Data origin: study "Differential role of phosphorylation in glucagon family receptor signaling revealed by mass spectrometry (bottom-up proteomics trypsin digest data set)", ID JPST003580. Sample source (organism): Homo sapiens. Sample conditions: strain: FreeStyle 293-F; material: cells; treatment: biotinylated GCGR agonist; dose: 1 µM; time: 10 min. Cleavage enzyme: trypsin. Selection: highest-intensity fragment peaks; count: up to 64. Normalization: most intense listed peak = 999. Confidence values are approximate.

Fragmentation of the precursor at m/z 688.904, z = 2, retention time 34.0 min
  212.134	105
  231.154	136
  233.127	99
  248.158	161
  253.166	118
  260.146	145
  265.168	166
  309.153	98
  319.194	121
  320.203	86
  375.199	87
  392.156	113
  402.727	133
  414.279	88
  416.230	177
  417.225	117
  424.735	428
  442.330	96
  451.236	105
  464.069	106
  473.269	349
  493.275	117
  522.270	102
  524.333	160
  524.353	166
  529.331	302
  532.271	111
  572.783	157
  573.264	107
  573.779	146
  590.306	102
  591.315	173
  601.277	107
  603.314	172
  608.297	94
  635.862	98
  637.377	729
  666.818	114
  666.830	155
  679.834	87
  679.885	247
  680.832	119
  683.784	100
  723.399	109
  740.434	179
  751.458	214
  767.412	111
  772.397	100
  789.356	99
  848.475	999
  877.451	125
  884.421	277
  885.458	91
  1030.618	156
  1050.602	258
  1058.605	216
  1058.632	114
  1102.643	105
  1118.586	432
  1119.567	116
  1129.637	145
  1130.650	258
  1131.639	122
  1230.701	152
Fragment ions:
248.158	y_2 +TK
319.194	y_3 +A
529.331	y_5 +PL
740.434	y_7 +PN
1050.602	y_10 +PVN
637.377	b_5
848.475	b_7 +PN
424.735	b_7²⁺
473.269	b_8²⁺ +P
1058.605	b_9 +L
1129.637	b_10 +A
1230.701	b_11 +T
414.279	y_4-H2O
723.399	y_7-NH3
416.230	b_7-NH3²⁺
1030.618	a_9
309.153	int PNP
493.275	int PNPLA
Suggested sequence: (+57.02)-LRPVNPNPLATK (confidence 0.50)
Measured neutral mass: 1375.793 Da